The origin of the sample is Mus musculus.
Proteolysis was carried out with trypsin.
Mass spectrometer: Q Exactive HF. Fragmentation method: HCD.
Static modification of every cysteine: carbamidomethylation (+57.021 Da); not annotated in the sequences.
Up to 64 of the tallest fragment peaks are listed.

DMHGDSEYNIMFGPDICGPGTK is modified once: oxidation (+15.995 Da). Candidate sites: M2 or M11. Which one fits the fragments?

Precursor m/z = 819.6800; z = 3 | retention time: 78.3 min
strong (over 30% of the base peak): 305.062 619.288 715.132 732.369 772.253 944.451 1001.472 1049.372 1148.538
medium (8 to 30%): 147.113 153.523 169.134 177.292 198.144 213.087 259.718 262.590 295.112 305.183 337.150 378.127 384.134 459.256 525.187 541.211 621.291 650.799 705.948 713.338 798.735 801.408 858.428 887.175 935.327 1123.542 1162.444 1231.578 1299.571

Compatible with b7 at 772.253, b8 at 935.327 and b9 at 1049.372: M11. Not compatible: M2. The modification is located at M11, i.e. DMHGDSEYNIM[+15.9949]FGPDICGPGTK.

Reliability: 99%
Peak labels: 1049.372 (b9); 944.451 (y9); 1001.472 (y10); 619.288 (y6); 1148.538 (y11); 772.253 (b7); 732.369 (y7); 147.113 (y1); 1231.578 (y12-CH4SO); 935.327 (b8); 1162.444 (b10); 213.087 (internal PD); 459.256 (y5); 295.112 (internal M[+15.9949]F); 384.134 (b3); 525.187 (b9++); 305.183 (y3)